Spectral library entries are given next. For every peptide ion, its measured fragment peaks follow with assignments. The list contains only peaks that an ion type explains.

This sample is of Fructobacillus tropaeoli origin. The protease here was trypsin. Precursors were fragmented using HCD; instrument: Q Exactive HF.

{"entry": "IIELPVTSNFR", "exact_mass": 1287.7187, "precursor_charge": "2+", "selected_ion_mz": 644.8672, "mz": [70.066, 86.097, 169.133, 175.118, 197.129, 199.181, 211.144, 215.139, 227.175, 243.134, 328.223, 356.218, 410.717, 441.304, 469.299, 523.256, 624.308, 723.373, 820.432], "intensity": [9, 100, 7, 3, 9, 92, 3, 8, 82, 17, 3, 56, 3, 2, 2, 3, 7, 2, 27], "assignment": ["imm. P", "imm. L/I", "internal-PV-CO", "y1", "internal-PV", "a2", "internal-LP", "internal-IE-CO", "b2", "internal-IE", "a3", "b3", "y7^2+", "a4", "b4", "y4", "y5", "y6", "y7"]}
Chance of being right: 0.99

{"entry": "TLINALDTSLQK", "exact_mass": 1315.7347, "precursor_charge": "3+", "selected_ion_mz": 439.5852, "mz": [60.045, 74.061, 84.045, 84.081, 86.097, 88.040, 101.071, 129.102, 130.086, 147.113, 158.093, 173.128, 183.113, 186.087, 187.144, 189.087, 200.140, 201.123, 215.139, 228.134, 242.151, 257.160, 258.144, 275.171, 299.171, 328.224, 341.217, 388.255, 442.268, 475.288, 496.281, 513.305, 576.332, 691.360], "intensity": [1, 7, 7, 7, 100, 4, 8, 7, 4, 6, 2, 5, 2, 2, 15, 2, 2, 2, 7, 23, 2, 3, 5, 3, 3, 1, 7, 3, 3, 3, 1, 4, 3, 4], "assignment": ["imm. S", "y1^2+", "imm. Q-NH3", "imm. K-NH3", "imm. L/I", "imm. D", "imm. Q", "y1-H2O", "y1-NH3", "y1", "internal-NA-CO", "internal-SL-CO", "internal-SL-H2O", "internal-NA", "a2", "internal-TS", "internal-IN-CO", "internal-SL", "b2", "internal-IN", "internal-LQ", "y2-H2O", "y2-NH3", "y2", "internal-INA", "b3", "internal-LIN", "y3", "b4", "y4", "b5-NH3", "b5", "y5", "y6"]}
Chance of being right: 0.99

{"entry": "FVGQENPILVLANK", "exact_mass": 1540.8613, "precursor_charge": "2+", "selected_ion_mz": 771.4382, "mz": [70.066, 72.081, 84.045, 84.081, 86.097, 101.071, 102.056, 120.081, 129.102, 147.112, 185.130, 185.165, 186.087, 211.143, 213.160, 219.149, 247.144, 261.155, 285.154, 304.165, 324.227, 325.186, 332.194, 445.278, 544.342, 657.424, 867.557], "intensity": [21, 65, 13, 12, 67, 18, 8, 76, 30, 10, 5, 5, 31, 7, 17, 100, 30, 21, 9, 7, 8, 6, 23, 36, 16, 10, 5], "assignment": ["imm. P", "imm. V", "imm. E-H2O", "imm. K-NH3", "imm. L/I", "imm. Q", "imm. E", "imm. F", "y1-H2O", "y1", "internal-LA", "internal-LV-CO", "internal-GQ", "internal-PI", "internal-LV", "a2", "b2", "y2", "internal-VGQ", "b3", "internal-PIL", "internal-NPI", "y3", "y4", "y5", "y6", "y8"]}
Chance of being right: 0.99